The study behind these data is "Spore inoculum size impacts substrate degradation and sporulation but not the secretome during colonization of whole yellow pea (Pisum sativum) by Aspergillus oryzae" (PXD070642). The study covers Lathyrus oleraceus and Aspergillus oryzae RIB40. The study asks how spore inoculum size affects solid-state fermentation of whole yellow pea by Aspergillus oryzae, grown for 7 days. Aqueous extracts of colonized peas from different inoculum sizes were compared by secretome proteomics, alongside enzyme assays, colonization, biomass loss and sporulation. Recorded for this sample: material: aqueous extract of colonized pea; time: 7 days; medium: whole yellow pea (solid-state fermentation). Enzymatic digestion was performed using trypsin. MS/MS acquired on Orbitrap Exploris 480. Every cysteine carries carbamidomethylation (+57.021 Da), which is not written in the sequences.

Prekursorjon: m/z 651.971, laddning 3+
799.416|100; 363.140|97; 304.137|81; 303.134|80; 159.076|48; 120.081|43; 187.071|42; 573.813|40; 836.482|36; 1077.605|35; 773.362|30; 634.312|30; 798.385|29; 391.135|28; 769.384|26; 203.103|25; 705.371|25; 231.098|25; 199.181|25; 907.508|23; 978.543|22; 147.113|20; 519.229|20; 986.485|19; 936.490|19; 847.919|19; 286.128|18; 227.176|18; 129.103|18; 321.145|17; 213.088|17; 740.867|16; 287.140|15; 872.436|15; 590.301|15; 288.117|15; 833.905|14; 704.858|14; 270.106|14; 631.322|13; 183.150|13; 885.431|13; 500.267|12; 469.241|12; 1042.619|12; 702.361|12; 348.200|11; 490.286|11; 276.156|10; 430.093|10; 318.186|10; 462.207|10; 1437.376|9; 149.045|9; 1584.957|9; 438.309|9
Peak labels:
799.416 → y7
159.076 → a2
120.081 → immonium F
187.071 → b2
573.813 → y10^2
769.384 → y13^2
147.113 → y1
936.490 → y8
129.103 → y1-H2O
288.117 → b3
833.905 → y14^2
704.858 → y12^2
270.106 → b3-H2O
631.322 → y11^2
702.361 → y6
490.286 → y4
276.156 → y2
Possible peptides:
1. DATEEFDPIHPPDTLEK - 0.99
Formula: C86H128N20O32 | Backbone bonds with an ion: 12 of 16 | Protein match: L-lactate dehydrogenase (cytochrome) (AO090102000252, Q2UAT2)